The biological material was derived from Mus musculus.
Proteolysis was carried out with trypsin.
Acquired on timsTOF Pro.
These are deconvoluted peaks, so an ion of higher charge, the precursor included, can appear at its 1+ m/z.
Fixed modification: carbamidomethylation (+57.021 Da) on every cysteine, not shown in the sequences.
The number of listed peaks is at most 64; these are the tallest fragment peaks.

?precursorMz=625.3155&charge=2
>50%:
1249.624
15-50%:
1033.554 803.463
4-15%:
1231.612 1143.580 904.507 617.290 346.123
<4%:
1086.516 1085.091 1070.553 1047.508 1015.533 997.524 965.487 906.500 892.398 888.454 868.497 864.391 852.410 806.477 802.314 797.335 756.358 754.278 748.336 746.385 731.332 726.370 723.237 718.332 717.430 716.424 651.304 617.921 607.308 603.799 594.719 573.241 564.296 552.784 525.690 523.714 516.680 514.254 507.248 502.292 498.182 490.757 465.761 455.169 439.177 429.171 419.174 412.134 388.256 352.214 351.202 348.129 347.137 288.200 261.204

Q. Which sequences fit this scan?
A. SEETSK[+86.0368]NQIK (90%)

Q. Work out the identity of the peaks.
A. 1249.624 is parent | 803.463 is y_6 | 1033.554 is y_8 | 904.507 is y_7 | 346.123 is b_3 | 502.292 is y_4 | 388.256 is y_3 | 748.336 is b_6 | 1015.533 is y_8-H2O | 716.424 is y_5

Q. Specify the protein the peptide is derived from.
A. Ubiquitin-conjugating enzyme E2 K (Ube2k, P61087), residues 19 to 28.

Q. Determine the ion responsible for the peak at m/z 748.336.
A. m/z 748.336 is due to b_6, that is, the first 6 residues (SEETSK), charge 1+.